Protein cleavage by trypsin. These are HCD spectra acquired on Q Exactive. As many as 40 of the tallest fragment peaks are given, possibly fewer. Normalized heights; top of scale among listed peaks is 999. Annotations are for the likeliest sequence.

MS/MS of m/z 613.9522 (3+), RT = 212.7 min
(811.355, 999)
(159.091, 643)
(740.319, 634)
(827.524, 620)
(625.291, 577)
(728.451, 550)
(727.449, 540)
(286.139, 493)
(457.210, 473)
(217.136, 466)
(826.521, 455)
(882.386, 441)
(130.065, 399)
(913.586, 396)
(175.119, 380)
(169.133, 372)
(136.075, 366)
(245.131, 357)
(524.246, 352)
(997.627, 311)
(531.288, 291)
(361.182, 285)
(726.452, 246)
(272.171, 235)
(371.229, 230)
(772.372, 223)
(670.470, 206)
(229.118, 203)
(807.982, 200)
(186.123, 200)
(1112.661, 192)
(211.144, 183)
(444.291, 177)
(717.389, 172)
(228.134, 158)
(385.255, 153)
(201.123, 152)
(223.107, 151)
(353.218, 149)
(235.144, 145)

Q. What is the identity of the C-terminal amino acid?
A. Arginine (R).

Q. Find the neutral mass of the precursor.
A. Result 1838.835 Da; calc: (m/z − 1.00728) × 3.

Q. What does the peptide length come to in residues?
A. 16 residues.

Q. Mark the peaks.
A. immonium Y (136.075), immonium W (159.091), y1 (175.119), int PL (211.144), a2 (217.136), b2 (245.131), y3 (361.182), int PLMD (457.210), y4 (524.246), y5 (625.291), y6 (740.319), b7 (772.372), y7 (811.355), y8 (882.386)

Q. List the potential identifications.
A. LMAPLMDWAADTYGER, firm, 99%

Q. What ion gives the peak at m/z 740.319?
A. m/z 740.319 = y6; the last 6 residues (DTYGER), charge 1+.

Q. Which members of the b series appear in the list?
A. b2 and b7.